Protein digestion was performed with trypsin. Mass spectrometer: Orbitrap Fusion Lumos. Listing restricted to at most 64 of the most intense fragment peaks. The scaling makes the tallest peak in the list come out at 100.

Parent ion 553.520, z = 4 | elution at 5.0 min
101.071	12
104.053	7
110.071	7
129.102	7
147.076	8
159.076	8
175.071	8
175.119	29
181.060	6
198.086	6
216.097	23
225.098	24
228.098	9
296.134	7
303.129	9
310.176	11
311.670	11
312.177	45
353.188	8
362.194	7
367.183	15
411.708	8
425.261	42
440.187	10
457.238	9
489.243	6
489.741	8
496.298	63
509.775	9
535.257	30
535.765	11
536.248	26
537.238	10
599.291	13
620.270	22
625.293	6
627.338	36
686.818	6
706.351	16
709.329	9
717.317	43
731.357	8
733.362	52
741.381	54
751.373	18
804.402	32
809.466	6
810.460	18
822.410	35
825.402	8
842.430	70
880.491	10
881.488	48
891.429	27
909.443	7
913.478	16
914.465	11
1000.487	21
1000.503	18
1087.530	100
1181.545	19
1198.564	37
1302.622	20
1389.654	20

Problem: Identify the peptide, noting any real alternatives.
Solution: LGTHGSPTASSQSSATNMAIHR - secure, 99%

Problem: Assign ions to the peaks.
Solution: y1 at 175.12, y2 at 312.18, y3 at 425.26, y4 at 496.30, y5 at 627.34, y6 at 741.38, y7 at 842.43, y8^2 at 457.24, y9 at 1000.50, y10 at 1087.53, y12 at 1302.62, y13 at 1389.65, b8 at 751.37, b9 at 822.41, b9^2 at 411.71, b10 at 909.44, y7-17 at 825.40, y11-17 at 1198.56, y11-18^2 at 599.29, y13-17^2 at 686.82, b6-18 at 535.26, b8-18 at 733.36, b8-18^2 at 367.18, b9-18 at 804.40, b10-18 at 891.43, int(SS-28) at 147.08, int(GT) at 159.08, int(SS) at 175.07, int(SQ-18) at 198.09, int(SQ) at 216.10, int(GTH) at 296.13, int(SSQ) at 303.13, Imm-Q at 101.07, Imm-M at 104.05, Imm-H at 110.07